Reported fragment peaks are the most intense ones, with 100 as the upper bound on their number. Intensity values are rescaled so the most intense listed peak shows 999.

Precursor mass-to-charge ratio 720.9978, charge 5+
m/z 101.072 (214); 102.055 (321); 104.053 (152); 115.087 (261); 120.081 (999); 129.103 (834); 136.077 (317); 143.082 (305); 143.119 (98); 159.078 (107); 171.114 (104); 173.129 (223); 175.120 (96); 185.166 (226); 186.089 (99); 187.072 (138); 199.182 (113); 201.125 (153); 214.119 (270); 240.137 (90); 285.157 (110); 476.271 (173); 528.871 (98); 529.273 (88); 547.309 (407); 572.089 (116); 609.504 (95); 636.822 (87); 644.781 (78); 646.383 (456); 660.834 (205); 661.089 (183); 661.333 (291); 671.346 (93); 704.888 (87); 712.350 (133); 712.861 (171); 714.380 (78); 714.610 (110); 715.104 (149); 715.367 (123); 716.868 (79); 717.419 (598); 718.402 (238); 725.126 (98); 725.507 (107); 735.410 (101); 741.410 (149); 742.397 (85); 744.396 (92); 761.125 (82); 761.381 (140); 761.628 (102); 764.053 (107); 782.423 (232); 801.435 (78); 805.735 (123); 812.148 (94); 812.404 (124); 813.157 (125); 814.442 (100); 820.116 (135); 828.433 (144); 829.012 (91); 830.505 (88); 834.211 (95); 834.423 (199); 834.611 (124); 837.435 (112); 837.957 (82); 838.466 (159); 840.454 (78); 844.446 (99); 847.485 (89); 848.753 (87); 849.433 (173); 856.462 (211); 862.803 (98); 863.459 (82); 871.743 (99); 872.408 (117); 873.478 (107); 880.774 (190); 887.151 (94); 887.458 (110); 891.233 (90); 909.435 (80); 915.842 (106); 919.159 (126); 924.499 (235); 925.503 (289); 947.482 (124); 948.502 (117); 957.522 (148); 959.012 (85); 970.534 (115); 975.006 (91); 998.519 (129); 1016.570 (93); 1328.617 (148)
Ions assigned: 120.081 [b(2)-18^2+], 129.103 [y(1)-18], 717.419 [y(7)], 646.383 [y(6)], 547.309 [y(5)], 102.055 [imm(E)], 136.077 [imm(Y)], 924.499 [b(24)^3+], 101.072 [imm(Q)], 856.462 [b(15)^2+], 476.271 [y(4)], 741.410 [b(6)], 1016.570 [y(10)], 744.396 [b(19)^3+], 240.137 [b(2)-17], 830.505 [y(8)]
Possible sequences: {"KQELLEVESGAERLEKVYELLQGEIAVASLEK": "strong"}
PTMs: none | Molecular formula: C159H266N40O54 | Monoisotopic mass: 3599.9298 Da | Precursor mass error: +6.3 ppm | Matched intensity: 33% | Backbone bonds with an ion: 9 of 31 | Taxon: Nitratidesulfovibrio vulgaris

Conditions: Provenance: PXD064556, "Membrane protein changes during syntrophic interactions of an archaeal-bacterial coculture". Species listed for the study: Nitratidesulfovibrio vulgaris str. Hildenborough and Methanococcus maripaludis S2. Enzyme used for proteolysis: trypsin. Recorded with HCD fragmentation (instrument: Orbitrap Exploris 480).